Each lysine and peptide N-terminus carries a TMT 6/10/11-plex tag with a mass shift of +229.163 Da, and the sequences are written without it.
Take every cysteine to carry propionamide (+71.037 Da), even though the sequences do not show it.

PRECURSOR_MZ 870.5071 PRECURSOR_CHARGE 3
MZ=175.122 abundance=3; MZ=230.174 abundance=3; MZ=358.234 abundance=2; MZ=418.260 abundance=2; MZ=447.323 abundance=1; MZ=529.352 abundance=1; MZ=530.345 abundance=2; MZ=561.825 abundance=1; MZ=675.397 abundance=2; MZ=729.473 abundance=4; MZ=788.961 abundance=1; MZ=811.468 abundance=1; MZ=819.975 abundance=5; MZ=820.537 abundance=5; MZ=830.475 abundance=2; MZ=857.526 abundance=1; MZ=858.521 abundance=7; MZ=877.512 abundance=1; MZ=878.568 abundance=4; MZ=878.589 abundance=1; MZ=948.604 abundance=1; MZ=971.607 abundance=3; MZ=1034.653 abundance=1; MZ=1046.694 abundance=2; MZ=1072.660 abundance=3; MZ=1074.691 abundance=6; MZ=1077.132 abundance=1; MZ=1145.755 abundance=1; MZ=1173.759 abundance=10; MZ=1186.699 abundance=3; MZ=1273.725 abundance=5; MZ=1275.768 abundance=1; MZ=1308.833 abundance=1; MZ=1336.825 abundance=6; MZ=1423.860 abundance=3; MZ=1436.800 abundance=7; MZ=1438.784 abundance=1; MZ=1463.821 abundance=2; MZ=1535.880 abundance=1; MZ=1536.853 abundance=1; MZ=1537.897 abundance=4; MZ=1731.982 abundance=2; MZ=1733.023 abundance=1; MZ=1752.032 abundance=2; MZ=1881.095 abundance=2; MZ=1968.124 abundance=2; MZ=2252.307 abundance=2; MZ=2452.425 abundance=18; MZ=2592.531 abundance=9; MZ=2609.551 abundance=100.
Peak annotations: y1 +R (175.12) | y5 (529.35) | y7 +SL (729.47) | y8 +Q(+0.98) (858.52) | y9 +I (971.61) | y10 +T (1072.66) | y11 +N (1186.70) | y12 +S (1273.73) | y13 +Y (1436.80) | y14 +V (1535.88) | y16 +PV (1731.98) | y18 +YK (2252.31) | b1 +Q (358.23) | b3 +YK (878.57) | b5 +PV (1074.69) | b6 +V (1173.76) | b7 +Y (1336.83) | b8 +S (1423.86) | b9 +N (1537.90) | b10^2 +T (819.98) | b11 +I (1752.03) | b12 +Q(+0.98) (1881.10) | b13 +S (1968.12) | b10-NH3^2 (811.47) | a5 (1046.69) | a6 (1145.76) | a7 (1308.83) | precursor (2609.55) | whole tag (230.17)
Sequence: QYKPVVYSNTIQ(+0.98)SLAAIVR
Confidence: 99%
PTMs: deamidation on Q12; Monoisotopic mass: 2608.4994 Da; Matched intensity: 78%; Taxon: Mus musculus; Neutral mass: 2608.499 Da; Order taken from the database: Y2-K3, P4-V5, A15-V18

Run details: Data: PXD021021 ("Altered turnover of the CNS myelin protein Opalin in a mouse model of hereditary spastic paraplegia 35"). Derived from Mus musculus. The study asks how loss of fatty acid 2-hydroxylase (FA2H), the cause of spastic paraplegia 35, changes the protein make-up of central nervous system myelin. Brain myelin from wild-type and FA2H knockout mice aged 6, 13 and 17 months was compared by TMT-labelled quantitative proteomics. Sample conditions: material: brain myelin; mixed conditions: wild type and FA2H knockout at 6, 13 and 17 months. Peptides were produced with trypsin as the protease. The experiment used LTQ Orbitrap Velos as its mass spectrometer. The peak lists were processed by MaxQuant, which moves fragments of known charge to their 1+ m/z.